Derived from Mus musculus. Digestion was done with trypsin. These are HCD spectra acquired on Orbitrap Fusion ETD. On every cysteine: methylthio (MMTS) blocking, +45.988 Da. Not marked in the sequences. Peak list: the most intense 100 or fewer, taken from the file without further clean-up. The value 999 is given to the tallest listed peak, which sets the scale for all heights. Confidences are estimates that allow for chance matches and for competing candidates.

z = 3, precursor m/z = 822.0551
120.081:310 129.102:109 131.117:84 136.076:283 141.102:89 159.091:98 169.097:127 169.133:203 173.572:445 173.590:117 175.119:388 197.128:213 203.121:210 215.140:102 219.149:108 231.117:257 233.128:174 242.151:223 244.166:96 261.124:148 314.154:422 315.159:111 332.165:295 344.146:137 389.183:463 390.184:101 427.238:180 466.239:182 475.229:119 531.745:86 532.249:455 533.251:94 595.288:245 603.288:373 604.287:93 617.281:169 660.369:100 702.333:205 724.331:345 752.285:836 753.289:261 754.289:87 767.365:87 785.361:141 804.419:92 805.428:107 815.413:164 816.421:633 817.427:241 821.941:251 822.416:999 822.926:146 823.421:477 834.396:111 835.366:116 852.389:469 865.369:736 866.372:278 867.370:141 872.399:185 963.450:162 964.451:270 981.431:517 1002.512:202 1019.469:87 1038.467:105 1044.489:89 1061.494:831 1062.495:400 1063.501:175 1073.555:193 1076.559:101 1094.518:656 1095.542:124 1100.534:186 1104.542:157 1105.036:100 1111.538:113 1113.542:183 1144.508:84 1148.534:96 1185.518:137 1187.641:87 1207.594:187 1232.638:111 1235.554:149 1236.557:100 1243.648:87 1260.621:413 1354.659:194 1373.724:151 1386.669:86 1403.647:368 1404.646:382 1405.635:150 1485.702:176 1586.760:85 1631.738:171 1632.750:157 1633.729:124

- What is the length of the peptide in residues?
  Its length is 23 residues.

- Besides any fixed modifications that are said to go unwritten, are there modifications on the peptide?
  No modifications to list.

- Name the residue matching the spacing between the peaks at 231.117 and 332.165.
  The spacing of 101.048 matches threonine (T), whose residue mass is 101.048.

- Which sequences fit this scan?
  VMTIPYQPMPASSPVICAGGQDR
P(correct): 99%

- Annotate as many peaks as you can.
  136.076 → imm Y
175.119 → y1
203.121 → a2
231.117 → b2
314.154 → b3-H2O
315.159 → b3-H2O 13C
332.165 → b3
389.183 → internal PYQ
390.184 → internal PYQ 13C
427.238 → b4-H2O
475.229 → y4
532.249 → y5
533.251 → y5 13C
603.288 → y6
604.287 → y6 13C
617.281 → internal PYQPM
702.333 → y14++
752.285 → y7
753.289 → y7 13C
754.289 → y7 13C2
815.413 → b7-H2O
865.369 → y8
866.372 → y8 13C
867.370 → y8 13C2
964.451 → y9
1044.489 → b9-NH3
1061.494 → y10
1062.495 → y10 13C
1063.501 → y10 13C2
1148.534 → y11
1235.554 → y12
1236.557 → y12 13C
1403.647 → y14
1404.646 → y14 13C
1631.738 → y16
1632.750 → y16 13C